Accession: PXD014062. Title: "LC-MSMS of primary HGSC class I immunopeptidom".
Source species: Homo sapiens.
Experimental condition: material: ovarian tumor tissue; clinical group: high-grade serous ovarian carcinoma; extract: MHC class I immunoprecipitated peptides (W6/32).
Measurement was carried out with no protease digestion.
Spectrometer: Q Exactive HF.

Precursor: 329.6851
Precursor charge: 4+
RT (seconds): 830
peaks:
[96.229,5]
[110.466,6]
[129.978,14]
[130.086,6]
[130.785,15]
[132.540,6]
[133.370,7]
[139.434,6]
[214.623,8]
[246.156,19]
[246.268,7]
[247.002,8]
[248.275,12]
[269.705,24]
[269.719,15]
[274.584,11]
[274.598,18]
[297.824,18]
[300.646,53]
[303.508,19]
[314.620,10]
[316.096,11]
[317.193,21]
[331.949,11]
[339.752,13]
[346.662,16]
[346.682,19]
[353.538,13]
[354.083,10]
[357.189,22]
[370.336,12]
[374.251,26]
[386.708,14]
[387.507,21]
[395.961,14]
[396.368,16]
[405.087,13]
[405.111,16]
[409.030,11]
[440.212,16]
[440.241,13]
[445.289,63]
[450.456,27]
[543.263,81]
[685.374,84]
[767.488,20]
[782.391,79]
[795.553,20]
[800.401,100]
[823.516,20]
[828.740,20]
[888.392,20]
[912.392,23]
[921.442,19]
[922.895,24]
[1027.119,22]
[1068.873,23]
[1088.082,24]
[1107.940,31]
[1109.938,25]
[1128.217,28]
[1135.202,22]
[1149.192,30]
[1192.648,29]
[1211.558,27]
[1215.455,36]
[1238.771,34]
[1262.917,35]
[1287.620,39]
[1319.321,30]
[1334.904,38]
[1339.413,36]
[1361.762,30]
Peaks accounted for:
374.251: y3 +ARK
445.289: y4 +A
214.623: b3^2 +RRD
543.263: b4 +D
300.646: b5^2 +G
357.189: b6^2 +L
800.401: b7 +S
130.086: y1-17
782.391: b7-18
ID: RRDDGLSAAARK
Confidence in the match: 99%
Also possible: -
PTMs: none
Elemental formula: C52H94N22O18
Monoisotopic mass: 1314.7116 Da
Mass error: -0.3 ppm
Intensity explained: 25%
Bonds covered: 7 of 11
Precursor neutral mass: 1314.711 Da
Stretches of unproven order: R1-D3, A10-K12